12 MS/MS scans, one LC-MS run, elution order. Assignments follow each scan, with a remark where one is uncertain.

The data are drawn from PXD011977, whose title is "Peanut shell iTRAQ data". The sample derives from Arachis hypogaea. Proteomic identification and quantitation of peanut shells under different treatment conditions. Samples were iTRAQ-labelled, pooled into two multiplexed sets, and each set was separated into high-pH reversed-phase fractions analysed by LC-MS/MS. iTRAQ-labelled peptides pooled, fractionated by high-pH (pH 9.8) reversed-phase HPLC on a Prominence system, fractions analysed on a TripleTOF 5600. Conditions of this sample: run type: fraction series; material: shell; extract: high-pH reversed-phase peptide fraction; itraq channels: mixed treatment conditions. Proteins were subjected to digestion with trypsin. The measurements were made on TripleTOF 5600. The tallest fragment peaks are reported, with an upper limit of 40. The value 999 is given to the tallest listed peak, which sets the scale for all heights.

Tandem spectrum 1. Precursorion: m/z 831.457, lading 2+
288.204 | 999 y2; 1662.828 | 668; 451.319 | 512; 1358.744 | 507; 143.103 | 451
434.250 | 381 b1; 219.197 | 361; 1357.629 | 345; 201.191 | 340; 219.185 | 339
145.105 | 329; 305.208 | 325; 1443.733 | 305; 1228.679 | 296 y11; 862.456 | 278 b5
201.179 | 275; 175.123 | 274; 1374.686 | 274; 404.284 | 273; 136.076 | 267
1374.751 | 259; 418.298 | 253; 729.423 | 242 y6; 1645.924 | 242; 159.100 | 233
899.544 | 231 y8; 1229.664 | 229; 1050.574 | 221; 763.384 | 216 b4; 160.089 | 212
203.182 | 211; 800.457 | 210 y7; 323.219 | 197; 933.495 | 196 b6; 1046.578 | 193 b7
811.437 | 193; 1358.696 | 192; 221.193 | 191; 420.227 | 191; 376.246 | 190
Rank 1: (+304.21)-ESNQVALNVDLR
Assignment confidence: 0.99

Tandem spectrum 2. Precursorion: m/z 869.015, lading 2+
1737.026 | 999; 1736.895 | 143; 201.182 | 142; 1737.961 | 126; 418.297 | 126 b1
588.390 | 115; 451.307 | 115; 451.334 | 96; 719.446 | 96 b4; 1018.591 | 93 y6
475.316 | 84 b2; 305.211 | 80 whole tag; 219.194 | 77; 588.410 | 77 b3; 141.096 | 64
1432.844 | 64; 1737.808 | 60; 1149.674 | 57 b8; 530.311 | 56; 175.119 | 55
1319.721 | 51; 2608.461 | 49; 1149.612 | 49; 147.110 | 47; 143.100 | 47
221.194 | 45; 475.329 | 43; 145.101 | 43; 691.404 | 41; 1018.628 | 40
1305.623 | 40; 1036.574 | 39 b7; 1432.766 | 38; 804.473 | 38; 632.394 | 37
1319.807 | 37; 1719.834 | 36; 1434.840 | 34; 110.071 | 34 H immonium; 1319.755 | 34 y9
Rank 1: (+304.21)-IGIMPGYIHK(+304.21)
Assignment confidence: 0.80

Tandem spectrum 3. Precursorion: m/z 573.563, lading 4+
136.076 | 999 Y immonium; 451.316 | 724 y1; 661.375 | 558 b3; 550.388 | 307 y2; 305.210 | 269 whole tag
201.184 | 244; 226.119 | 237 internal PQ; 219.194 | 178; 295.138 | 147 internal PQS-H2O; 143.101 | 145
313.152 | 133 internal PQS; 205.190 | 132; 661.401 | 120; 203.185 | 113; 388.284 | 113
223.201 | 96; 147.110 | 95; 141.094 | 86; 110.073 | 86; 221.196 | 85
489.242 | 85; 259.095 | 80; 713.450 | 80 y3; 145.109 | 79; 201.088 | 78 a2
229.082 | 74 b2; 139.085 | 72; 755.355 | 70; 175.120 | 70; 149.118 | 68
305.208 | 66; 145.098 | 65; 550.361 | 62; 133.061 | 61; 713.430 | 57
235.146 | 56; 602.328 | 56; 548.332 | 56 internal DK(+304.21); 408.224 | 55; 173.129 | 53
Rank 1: (+42.01)-ADK(+304.21)PQSLAEEYYVK(+304.21)
Assignment confidence: 0.90

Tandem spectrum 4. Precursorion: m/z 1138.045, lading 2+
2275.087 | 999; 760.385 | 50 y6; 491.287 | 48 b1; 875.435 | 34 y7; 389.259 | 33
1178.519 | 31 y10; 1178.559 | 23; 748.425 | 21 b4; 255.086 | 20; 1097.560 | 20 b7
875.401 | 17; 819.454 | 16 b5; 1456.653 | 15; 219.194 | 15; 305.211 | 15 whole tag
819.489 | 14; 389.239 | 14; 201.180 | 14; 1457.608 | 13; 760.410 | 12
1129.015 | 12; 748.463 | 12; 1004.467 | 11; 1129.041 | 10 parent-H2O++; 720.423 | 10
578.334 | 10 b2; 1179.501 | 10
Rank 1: (+304.21)-WSGLAYDTSDDQQDITR
Assignment confidence: 0.90

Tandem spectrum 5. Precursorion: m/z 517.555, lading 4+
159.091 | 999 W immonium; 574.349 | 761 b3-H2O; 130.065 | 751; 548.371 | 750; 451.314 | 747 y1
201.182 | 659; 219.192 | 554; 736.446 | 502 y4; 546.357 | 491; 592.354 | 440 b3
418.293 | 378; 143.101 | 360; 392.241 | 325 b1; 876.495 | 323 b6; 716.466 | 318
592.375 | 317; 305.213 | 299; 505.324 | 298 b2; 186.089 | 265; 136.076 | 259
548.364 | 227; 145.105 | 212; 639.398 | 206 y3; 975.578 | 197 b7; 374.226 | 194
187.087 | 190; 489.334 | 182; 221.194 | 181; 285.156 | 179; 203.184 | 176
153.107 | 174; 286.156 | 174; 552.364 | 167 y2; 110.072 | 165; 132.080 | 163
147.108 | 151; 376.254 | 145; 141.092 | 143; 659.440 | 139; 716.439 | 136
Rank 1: (+304.21)-SLSVGQVVWAPSTK(+304.21)
Assignment confidence: 0.99

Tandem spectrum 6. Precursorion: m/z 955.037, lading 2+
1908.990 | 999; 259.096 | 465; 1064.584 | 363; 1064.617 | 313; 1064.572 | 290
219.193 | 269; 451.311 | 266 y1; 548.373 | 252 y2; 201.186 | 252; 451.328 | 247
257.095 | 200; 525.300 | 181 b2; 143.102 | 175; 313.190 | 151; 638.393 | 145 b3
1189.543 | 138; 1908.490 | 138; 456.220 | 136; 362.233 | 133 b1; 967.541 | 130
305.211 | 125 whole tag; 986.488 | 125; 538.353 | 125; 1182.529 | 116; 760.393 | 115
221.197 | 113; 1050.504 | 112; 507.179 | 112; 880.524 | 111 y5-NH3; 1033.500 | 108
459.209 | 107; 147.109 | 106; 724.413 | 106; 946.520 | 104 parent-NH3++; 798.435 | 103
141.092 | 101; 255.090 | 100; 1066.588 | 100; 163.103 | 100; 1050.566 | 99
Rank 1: (+304.21)-GYLLTC(+57.02)VSYPK(+304.21)
Assignment confidence: 0.99

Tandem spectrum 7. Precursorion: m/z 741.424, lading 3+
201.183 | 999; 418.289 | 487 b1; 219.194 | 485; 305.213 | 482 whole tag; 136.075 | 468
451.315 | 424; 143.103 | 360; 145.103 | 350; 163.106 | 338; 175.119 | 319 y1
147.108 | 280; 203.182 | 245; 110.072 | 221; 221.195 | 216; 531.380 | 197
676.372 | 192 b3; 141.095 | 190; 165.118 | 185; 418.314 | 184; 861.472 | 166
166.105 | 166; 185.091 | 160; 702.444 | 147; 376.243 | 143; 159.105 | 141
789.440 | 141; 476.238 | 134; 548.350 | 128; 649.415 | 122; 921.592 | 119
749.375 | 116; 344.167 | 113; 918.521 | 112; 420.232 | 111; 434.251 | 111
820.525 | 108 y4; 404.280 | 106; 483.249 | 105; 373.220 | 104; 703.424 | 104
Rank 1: (+304.21)-IEELLQEDQNVK(+304.21)R
Assignment confidence: 0.90

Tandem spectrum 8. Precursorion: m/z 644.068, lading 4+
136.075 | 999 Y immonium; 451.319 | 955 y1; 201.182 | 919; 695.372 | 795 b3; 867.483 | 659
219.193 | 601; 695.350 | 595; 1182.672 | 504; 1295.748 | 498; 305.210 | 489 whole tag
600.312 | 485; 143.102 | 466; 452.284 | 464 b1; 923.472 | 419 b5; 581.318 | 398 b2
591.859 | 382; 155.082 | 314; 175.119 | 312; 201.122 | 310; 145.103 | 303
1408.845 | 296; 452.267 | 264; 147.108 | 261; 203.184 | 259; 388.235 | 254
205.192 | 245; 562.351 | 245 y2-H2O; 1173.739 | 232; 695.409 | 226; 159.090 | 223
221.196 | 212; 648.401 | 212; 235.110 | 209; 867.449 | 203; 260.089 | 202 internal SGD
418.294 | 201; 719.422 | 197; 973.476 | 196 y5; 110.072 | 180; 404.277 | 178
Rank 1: (+304.21)-FENIDLSSGDFADYDEK(+304.21)
Assignment confidence: 0.90

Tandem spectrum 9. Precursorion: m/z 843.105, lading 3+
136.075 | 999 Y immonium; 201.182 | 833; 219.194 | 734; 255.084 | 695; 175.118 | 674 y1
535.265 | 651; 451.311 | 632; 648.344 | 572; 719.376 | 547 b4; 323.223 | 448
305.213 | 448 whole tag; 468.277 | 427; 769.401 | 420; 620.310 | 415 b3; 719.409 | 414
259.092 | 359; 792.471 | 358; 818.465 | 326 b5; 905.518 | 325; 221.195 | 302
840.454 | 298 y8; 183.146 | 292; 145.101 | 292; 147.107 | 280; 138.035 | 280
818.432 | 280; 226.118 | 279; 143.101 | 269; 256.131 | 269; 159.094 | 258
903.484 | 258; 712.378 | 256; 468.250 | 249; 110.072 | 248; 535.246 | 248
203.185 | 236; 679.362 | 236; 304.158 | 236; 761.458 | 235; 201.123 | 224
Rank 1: (+304.21)-AEDVVLEEYSFTPIEATPGR
Assignment confidence: 0.90

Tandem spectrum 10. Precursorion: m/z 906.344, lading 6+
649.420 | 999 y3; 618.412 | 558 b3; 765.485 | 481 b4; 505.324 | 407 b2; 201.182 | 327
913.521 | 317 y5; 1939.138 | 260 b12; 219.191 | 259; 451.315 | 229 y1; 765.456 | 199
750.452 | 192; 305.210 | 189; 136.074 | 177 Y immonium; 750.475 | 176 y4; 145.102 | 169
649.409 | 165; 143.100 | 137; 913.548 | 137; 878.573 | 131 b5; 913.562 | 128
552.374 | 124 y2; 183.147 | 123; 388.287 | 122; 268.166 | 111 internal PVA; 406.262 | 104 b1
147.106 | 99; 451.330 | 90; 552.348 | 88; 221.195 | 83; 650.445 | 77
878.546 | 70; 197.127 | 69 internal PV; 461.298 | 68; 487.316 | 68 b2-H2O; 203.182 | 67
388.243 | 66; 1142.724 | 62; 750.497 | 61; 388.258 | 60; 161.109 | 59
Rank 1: (+304.21)-TVLFLQNDGTLK(+304.21)PVAIELSK(+304.21)PNPQGDNYGPISTVYTPTK(+304.21)
Assignment confidence: 0.90

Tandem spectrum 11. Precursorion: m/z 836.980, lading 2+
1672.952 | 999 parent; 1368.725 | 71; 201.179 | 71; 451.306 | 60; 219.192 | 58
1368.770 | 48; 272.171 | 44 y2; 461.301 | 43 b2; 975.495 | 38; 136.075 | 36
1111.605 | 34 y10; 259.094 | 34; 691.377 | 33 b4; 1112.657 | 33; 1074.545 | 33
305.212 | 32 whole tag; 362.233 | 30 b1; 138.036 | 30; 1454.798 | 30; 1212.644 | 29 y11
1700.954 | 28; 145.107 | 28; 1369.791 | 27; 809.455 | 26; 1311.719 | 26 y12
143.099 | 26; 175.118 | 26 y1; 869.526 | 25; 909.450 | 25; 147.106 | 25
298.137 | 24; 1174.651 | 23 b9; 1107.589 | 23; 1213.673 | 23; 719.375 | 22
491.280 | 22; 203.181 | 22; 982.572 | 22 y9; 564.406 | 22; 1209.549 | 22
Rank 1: (+304.21)-GVTELVEAALNPR
Assignment confidence: 0.90

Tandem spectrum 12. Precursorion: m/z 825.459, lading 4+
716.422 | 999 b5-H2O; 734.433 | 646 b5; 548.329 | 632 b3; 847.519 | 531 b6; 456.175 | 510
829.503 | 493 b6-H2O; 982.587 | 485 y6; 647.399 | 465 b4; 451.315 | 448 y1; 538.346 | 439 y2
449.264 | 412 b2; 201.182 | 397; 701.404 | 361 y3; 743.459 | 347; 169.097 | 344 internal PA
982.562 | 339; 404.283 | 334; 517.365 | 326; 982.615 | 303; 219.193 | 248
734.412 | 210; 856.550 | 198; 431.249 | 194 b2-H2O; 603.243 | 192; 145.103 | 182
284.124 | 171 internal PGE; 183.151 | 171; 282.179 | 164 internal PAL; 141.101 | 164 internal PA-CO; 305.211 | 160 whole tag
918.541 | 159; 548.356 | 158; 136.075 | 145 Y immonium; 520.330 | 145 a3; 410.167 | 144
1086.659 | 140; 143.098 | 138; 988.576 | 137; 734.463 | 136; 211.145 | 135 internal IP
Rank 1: (+304.21)-GSVVSIPGEGDFVQAAALVSQPALYSK(+304.21)
Assignment confidence: 0.90